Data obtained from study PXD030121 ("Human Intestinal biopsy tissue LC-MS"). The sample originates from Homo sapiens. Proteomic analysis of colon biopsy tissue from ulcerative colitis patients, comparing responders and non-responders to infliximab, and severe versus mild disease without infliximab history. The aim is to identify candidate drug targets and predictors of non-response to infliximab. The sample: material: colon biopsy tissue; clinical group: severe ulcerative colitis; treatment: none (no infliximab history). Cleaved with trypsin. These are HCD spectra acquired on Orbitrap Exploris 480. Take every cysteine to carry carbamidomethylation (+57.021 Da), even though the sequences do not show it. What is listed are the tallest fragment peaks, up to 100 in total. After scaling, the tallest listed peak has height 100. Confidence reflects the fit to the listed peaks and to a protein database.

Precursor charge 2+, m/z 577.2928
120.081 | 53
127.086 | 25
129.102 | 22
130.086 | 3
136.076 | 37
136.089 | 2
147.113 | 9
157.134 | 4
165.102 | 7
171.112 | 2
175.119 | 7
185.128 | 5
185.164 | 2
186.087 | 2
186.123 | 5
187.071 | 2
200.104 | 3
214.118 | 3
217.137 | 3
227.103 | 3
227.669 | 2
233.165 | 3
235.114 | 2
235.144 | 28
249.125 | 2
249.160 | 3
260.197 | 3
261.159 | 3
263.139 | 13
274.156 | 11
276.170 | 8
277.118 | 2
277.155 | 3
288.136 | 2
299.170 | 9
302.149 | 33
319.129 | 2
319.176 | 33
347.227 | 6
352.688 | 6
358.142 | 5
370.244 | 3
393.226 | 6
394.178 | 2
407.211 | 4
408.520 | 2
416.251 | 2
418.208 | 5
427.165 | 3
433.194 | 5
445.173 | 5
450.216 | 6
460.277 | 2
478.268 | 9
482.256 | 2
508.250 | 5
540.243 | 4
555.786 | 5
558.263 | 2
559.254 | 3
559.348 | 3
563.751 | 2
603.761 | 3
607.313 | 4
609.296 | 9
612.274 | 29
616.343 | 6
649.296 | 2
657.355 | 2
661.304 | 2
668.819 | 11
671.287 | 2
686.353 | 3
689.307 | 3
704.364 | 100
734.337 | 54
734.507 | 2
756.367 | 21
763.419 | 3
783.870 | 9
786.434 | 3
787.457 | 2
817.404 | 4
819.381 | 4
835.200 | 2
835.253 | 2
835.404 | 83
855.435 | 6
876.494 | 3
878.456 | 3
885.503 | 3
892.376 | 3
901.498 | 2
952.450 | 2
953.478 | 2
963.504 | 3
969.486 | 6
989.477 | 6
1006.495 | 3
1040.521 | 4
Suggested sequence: FK(carb)MPEMSIK (fairly confident, 90%)
Explained intensity: 46%
Bond coverage: 8 of 8
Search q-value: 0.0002
Source protein: Neuroblast differentiation-associated protein AHNAK (AHNAK, Q09666)
Protein's organism: Homo sapiens
Neutral mass: 1152.571 Da
Fragment assignments: y1 (147.113); y2 (260.197); y3 (347.227); y4 (478.268); y5 (607.313); y6 (704.364); y6^2 (352.688); y7 (835.404); y7^2 (418.208); y8 (1006.495); b2 (319.176); b3 (450.216); y1-H2O (129.102); y1-NH3 (130.086); y6-H2O (686.353); y7-H2O (817.404); b2-NH3 (302.149); b3-NH3 (433.194); int(PE) (227.103); int(MPE) (358.142); int(PEMS) (445.173); immonium F (120.081)